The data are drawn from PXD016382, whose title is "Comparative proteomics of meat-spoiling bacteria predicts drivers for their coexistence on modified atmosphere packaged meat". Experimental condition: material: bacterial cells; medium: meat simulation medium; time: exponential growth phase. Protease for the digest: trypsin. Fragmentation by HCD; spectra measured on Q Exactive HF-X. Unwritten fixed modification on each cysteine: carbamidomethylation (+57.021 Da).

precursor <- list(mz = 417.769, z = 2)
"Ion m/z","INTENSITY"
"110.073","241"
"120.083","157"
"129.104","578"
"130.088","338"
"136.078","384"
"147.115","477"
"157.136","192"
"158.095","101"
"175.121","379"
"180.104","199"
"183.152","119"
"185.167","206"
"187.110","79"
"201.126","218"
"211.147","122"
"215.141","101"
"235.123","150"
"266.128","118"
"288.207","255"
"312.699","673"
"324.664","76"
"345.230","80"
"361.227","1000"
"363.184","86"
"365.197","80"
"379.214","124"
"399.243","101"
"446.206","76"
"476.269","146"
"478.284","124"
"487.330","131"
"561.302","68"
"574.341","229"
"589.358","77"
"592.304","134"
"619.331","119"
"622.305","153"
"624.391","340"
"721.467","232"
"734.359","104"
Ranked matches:
1. LPHQLVK (99%)
Modified residues: none
Matched intensity: 57%
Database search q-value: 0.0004
Taxon: Carnobacterium maltaromaticum
Stretches of unproven order: none
Peak labels: 110.073 is H immonium, 129.104 is y1-H2O, 130.088 is y1-NH3, 147.115 is y1, 183.152 is a2, 211.147 is b2, 235.123 is PH internal, 266.128 is HQ internal, 312.699 is y5(2+), 361.227 is y6(2+), 363.184 is PHQ internal, 379.214 is HQL internal, 476.269 is b4, 478.284 is HQLV internal, 487.330 is y4, 589.358 is b5, 624.391 is y5